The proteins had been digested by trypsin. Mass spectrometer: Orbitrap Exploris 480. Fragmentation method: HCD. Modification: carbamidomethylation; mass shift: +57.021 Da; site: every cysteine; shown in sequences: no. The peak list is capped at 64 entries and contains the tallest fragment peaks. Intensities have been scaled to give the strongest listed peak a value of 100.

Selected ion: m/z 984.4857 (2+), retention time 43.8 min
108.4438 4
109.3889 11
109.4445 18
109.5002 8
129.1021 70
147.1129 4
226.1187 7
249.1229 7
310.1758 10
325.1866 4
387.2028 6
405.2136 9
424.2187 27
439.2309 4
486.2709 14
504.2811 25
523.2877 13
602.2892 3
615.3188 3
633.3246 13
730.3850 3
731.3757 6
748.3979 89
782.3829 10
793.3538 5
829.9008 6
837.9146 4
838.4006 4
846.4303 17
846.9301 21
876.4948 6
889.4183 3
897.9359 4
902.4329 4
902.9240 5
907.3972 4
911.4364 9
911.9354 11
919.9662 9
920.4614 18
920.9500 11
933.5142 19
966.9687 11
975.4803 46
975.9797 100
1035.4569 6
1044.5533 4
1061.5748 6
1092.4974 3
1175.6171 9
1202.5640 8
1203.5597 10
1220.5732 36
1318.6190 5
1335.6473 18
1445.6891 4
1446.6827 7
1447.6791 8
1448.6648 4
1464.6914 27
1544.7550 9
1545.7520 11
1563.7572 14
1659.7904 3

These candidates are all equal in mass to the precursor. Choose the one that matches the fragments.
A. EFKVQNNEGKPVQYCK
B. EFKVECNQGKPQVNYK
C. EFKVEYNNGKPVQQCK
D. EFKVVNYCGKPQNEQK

B fits best. Totals of matched b and y ions: 9 for A, 26 for B, 11 for C and 9 for D.

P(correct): 99%
Assigned peaks: y1-H2O at 129.1021, y1 at 147.1129, PQ internal at 226.1187, a2 at 249.1229, y2 at 310.1758, PQV internal at 325.1866, b3-H2O at 387.2028, b3 at 405.2136, y3 at 424.2187, PQVN internal at 439.2309, b4-H2O at 486.2709, b4 at 504.2811, y4 at 523.2877, PQVNY internal at 602.2892, b5-H2O at 615.3188, b5 at 633.3246, y6-NH3 at 731.3757, y6 at 748.3979, y13++ at 782.3829, b6 at 793.3538, b14++ at 829.9008, y14-NH3++ at 837.9146, y14++ at 846.4303, y14++ 13C at 846.9301, y7 at 876.4948, b15-H2O++ at 902.4329, b15-NH3++ at 902.9240, b7 at 907.3972, b15++ at 911.4364, b15++ 13C at 911.9354, y15++ at 919.9662, y15++ 13C at 920.4614, y8 at 933.5142, precursor-H2O++ at 975.4803, precursor-NH3++ at 975.9797, b8 at 1035.4569, y9-NH3 at 1044.5533, y9 at 1061.5748, y10 at 1175.6171, b10-H2O at 1202.5640, b10-H2O 13C at 1203.5597, b10 at 1220.5732, y11-NH3 at 1318.6190, y11 at 1335.6473, b12 at 1445.6891, y12-H2O at 1446.6827, y12-H2O 13C at 1447.6791, y12 at 1464.6914, b13 at 1544.7550, y13-H2O at 1545.7520, y13 at 1563.7572